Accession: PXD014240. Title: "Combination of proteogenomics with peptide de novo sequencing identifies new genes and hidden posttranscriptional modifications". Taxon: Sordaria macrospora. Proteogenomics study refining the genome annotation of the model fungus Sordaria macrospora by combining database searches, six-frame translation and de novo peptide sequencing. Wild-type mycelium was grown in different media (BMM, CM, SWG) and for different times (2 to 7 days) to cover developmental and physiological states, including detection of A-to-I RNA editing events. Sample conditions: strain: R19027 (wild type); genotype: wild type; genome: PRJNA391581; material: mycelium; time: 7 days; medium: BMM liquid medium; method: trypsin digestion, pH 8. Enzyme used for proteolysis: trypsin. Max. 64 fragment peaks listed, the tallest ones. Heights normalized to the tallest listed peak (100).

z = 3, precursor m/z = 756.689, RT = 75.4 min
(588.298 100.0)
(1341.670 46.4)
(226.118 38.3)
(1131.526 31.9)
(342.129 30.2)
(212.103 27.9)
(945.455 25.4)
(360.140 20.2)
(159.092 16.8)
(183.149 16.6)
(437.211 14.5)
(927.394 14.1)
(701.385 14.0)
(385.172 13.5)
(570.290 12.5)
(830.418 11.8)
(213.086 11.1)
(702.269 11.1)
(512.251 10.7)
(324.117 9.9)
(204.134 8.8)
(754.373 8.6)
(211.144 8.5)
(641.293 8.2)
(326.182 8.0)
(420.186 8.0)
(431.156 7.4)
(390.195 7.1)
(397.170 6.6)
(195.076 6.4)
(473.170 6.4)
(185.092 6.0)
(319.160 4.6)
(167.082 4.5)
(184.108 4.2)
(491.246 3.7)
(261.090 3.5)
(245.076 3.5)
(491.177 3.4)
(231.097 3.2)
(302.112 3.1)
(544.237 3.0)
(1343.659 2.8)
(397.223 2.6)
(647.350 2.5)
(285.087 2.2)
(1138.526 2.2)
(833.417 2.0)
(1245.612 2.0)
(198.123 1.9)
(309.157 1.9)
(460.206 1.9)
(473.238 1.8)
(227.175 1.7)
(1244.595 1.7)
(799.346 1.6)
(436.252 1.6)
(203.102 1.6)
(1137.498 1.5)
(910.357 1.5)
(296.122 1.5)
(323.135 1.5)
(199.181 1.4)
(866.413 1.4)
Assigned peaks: 159.092 = W immonium, 183.149 = int. PL-CO, 184.108 = int. PN-CO, 198.123 = int. PQ-CO, 203.102 = a2+, 204.134 = y2+, 211.144 = int. PL, 212.103 = int. PN, 213.086 = b2-H2O+, 226.118 = int. PQ, 231.097 = b2+, 245.076 = int. DE, 261.090 = int. EM, 302.112 = int. WD, 309.157 = int. PNP, 319.160 = y3+, 342.129 = b3-H2O+, 360.140 = b3+, 385.172 = int. PTAD, 390.195 = y4+, 397.223 = int. PLW, 431.156 = int. WDE, 436.252 = int. PQPL, 437.211 = int. PNPQ, 473.170 = b4-H2O+, 473.238 = y9++, 491.177 = b4+, 491.246 = y5+, 512.251 = int. PLWD, 544.237 = int. LWDE, 570.290 = y6-H2O+, 588.298 = y6+, 641.293 = int. PLWDE, 647.350 = int. PNPQPL, 701.385 = y7+, 702.269 = b6+, 754.373 = int. PLWDEI, 830.418 = y8+, 910.357 = b8-NH3+, 927.394 = b8+, 945.455 = y9+, 1131.526 = y10+, 1244.595 = y11+, 1341.670 = y12+
Possible identities:
1. ETEMPNPQPLWDEIPTADGK - 0.99
PTMs: none
Formula: C99H150N24O35S
Monoisotopic mass: 2267.0416 Da
Share of listed intensity explained: 89%
Organism: Sordaria macrospora
Neutral mass: 2267.045 Da